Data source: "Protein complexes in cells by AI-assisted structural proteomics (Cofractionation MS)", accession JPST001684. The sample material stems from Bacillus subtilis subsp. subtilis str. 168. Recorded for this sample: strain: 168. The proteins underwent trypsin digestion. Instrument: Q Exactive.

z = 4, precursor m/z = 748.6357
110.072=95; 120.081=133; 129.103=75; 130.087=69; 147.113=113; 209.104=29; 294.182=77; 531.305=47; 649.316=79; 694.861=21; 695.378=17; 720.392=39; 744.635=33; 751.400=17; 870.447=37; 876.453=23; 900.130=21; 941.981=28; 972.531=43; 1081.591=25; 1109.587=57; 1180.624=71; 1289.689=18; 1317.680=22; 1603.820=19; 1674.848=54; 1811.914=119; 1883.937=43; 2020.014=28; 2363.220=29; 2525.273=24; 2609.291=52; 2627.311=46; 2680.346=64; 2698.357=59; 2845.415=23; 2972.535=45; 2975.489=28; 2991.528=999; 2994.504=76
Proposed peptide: RFNIPVSGTHAHALVQAYRDEYTAFK
Assignment confidence: 0.90
Mods: none
Molecular formula: C136H203N39O38
Calculated mass: 2990.5151 Da
Bond coverage: 11 of 25
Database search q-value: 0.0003
Protein's organism: Bacillus subtilis
Stretches of unproven order: R1-I4, P5-T9, V15-E21, Y22-T23
Interpreted peaks:
  110.072 immonium H
  120.081 immonium F
  129.103 y1-H2O
  130.087 y1-NH3
  147.113 y1
  209.104 int. HA
  294.182 y2
  531.305 b4
  694.861 b13++
  751.400 b14++
  876.453 b23+++
  900.130 b24+++
  941.981 y16++
  972.531 b9
  1081.591 a10
  1109.587 b10
  1180.624 b11
  1289.689 a12
  1317.680 b12
  1603.820 y13
  1674.848 y14
  1811.914 y15
  2020.014 y17
  2363.220 b21
  2609.291 b23-H2O
  2627.311 b23
  2680.346 b24-H2O
  2698.357 b24
  2845.415 b25
  2991.528 parent